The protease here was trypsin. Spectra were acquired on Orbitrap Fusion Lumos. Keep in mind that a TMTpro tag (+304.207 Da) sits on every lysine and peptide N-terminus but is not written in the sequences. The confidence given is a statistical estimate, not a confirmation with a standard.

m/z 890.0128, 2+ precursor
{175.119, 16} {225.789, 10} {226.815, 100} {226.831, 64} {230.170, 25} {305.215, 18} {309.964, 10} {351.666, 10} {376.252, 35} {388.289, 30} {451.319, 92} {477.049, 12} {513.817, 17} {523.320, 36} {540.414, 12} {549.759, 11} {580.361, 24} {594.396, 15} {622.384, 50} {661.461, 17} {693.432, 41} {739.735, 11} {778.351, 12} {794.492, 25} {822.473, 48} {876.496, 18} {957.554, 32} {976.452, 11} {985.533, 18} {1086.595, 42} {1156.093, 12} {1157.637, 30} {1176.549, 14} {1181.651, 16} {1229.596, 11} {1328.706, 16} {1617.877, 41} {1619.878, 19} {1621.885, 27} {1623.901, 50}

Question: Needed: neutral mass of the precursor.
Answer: With 1.00728 as the proton mass, (m/z − 1.00728) × 2 = 1778.011 Da.

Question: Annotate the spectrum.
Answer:
451.32  y1
580.36  y2
794.49  y4
957.55  y5
1157.64  y7
376.25  b1
523.32  b2
622.38  b3
693.43  b4
822.47  b5
985.53  b6
1086.60  b7
1328.71  b9
1181.65  b8-H2O
594.40  a3
305.22  cleaved tag

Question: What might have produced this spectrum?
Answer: AFVAEYTLEK 0.99

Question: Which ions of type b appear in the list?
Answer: b1, b2, b3, b4, b5, b6, b7 and b9.

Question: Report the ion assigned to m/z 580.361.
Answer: m/z 580.361 is identified as y2, representing the last 2 residues (EK), charge 1+.